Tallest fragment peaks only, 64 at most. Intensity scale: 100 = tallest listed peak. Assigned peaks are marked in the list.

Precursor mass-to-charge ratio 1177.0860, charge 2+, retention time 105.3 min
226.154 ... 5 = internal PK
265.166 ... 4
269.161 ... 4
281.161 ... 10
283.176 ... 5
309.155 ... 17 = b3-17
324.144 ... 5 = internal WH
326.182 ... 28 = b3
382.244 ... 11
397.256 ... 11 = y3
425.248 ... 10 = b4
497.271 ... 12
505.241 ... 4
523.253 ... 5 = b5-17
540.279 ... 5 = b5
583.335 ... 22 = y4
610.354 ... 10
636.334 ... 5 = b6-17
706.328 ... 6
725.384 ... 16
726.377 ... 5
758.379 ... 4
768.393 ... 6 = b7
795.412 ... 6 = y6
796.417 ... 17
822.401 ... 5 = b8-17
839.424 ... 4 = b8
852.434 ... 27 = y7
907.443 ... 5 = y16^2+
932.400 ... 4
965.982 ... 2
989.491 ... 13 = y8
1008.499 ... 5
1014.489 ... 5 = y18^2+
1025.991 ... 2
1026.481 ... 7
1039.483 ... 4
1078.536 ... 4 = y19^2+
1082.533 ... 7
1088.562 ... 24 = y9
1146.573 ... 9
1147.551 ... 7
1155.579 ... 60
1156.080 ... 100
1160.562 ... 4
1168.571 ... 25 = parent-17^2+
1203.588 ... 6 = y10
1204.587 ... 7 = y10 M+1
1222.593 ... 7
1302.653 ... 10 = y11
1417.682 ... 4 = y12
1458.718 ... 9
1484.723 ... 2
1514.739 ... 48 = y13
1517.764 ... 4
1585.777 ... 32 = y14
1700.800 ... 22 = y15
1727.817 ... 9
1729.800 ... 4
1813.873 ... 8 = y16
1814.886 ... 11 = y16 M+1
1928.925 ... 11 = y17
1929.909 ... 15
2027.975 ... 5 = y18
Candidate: (carb)-GPKVDIDAPDVDVHGPDWHLK, probability 0.99
Modified residues: carbamylation on the N-terminus
Intensity explained: 52%
Bond coverage: 16 of 20
Protein: Neuroblast differentiation-associated protein AHNAK (AHNAK, Q09666)
Organism: Homo sapiens
Precursor neutral mass: 2352.157 Da
Stretches of unproven order: G1-P2, P16-D17, H19-K21

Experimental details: The sample is from Homo sapiens. Enzyme: trypsin. Fragmentation technique: HCD.